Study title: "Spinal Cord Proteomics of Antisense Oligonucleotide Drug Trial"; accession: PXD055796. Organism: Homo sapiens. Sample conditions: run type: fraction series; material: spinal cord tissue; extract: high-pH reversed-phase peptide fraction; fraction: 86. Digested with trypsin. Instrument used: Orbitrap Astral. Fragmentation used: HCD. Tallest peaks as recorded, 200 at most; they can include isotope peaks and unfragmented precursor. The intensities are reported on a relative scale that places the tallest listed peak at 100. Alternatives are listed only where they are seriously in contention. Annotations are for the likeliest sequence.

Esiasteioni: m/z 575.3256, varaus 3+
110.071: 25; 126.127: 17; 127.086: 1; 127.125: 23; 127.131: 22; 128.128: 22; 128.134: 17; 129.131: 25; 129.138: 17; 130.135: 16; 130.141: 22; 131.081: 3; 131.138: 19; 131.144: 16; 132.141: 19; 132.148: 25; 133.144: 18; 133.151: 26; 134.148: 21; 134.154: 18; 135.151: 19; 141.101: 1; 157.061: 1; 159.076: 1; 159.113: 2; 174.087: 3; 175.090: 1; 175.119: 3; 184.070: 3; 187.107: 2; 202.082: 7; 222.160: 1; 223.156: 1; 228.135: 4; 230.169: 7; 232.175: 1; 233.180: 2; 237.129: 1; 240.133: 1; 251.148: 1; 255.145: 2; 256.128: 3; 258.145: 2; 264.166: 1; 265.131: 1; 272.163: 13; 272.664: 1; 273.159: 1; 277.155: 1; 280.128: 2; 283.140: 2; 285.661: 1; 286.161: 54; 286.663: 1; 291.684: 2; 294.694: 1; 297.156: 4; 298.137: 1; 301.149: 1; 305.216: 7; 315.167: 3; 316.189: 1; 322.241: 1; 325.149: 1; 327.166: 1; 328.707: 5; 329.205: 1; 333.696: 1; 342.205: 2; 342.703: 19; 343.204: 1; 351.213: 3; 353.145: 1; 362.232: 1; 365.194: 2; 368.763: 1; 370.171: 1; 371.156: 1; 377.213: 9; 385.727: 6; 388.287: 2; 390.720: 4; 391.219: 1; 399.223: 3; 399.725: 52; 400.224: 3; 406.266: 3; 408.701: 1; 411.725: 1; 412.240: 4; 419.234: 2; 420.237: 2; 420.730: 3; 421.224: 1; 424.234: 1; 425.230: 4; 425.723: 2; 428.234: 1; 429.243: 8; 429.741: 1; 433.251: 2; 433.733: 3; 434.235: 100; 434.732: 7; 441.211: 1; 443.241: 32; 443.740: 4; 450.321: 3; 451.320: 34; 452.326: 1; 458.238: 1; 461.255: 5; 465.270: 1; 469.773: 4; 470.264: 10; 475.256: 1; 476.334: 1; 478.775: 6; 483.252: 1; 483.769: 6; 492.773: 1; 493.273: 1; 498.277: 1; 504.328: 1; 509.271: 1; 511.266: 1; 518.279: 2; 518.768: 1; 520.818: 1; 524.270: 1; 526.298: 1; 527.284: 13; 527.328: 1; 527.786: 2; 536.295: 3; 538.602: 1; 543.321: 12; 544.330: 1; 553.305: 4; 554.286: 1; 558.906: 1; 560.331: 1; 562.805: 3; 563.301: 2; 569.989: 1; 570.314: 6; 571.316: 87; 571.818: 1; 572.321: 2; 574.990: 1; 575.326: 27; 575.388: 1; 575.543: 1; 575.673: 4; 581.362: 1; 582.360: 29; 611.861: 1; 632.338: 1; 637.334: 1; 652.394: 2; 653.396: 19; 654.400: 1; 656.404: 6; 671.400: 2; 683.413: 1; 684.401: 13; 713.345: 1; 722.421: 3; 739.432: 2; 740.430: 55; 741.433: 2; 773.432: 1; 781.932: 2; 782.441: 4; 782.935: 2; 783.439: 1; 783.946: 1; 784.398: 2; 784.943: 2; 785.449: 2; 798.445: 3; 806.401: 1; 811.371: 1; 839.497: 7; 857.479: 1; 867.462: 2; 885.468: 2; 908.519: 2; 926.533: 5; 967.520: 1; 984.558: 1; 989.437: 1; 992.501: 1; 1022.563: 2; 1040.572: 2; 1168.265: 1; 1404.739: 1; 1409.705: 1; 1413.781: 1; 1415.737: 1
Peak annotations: 451.320 -> y1 +K(tmtpro), 582.360 -> y2 +M, 291.684 -> y2²⁺, 653.396 -> y3 +A, 740.430 -> y4 +S, 839.497 -> y5 +V, 926.533 -> y6 +S, 1040.572 -> y7 +N, 571.316 -> b2 +(tmtpro)-EH, 286.161 -> b2²⁺, 684.401 -> b3 +I, 342.703 -> b3²⁺, 798.445 -> b4 +N, 399.725 -> b4²⁺, 885.468 -> b5 +S, 443.241 -> b5²⁺, 492.773 -> b6²⁺ +V, 536.295 -> b7²⁺ +S, 637.334 -> b9²⁺ +AM, 722.421 -> y4-H2O, 908.519 -> y6-H2O, 1022.563 -> y7-H2O, 553.305 -> b2-H2O, 277.155 -> b2-H2O²⁺, 333.696 -> b3-H2O²⁺, 390.720 -> b4-H2O²⁺, 867.462 -> b5-H2O, 434.235 -> b5-H2O²⁺, 967.520 -> b6-NH3, 483.769 -> b6-H2O²⁺, 527.284 -> b7-H2O²⁺, 562.805 -> b8-H2O²⁺, 406.266 -> a1, 543.321 -> a2, 656.404 -> a3, 857.479 -> a5, 575.326 -> parent³⁺, 131.081 -> internal SA-CO, 159.076 -> internal SA, 159.113 -> internal SV-CO, 174.087 -> internal NS-CO, 184.070 -> internal NS-H2O, 187.107 -> internal SV, 202.082 -> internal NS, 223.156 -> internal HI-CO, 228.135 -> internal IN, 240.133 -> internal VSA-H2O, 251.148 -> internal HI, 258.145 -> internal VSA, 283.140 -> internal NSV-H2O, 297.156 -> internal INS-H2O, 301.149 -> internal NSV, 315.167 -> internal INS, 365.194 -> internal HIN, 110.071 -> immonium H, 305.216 -> whole tag, 126.127 -> reporter, 127.125 -> reporter, 127.131 -> reporter, 128.128 -> reporter, 128.134 -> reporter, 129.131 -> reporter, 129.138 -> reporter, 130.135 -> reporter, 130.141 -> reporter, 131.138 -> reporter, 131.144 -> reporter, 132.141 -> reporter, 132.148 -> reporter, 133.144 -> reporter, 133.151 -> reporter, 134.148 -> reporter, 134.154 -> reporter, 135.151 -> reporter, 175.090 -> internal NS-CO iso1, 286.663 -> b2²⁺ iso1, 343.204 -> b3²⁺ iso1, 391.219 -> b4-H2O²⁺ iso1, 400.224 -> b4²⁺ iso1, 443.740 -> b5²⁺ iso1, 452.326 -> y1 iso1, 493.273 -> b6²⁺ iso1, 527.786 -> b7-H2O²⁺ iso1, 544.330 -> a2 iso1, 563.301 -> b8-H2O²⁺ iso1, 572.321 -> b2 iso1, 654.400 -> y3 iso1, 741.433 -> y4 iso1
Top hit: (tmtpro)-EHINSVSAMK(tmtpro)
Confidence: firm
Mods: a TMTpro tag on the N-terminus and a TMTpro tag on K10; Elemental formula: C62[13C]14H128N16[15N]4O22S; Calculated mass: 1722.9584 Da; Error: -2.0 ppm; Share of listed intensity explained: 82%; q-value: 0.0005; Source protein: Cytoplasmic dynein 1 heavy chain 1 (DYNC1H1, Q14204); Organism: Homo sapiens; Order taken from the database: E1-H2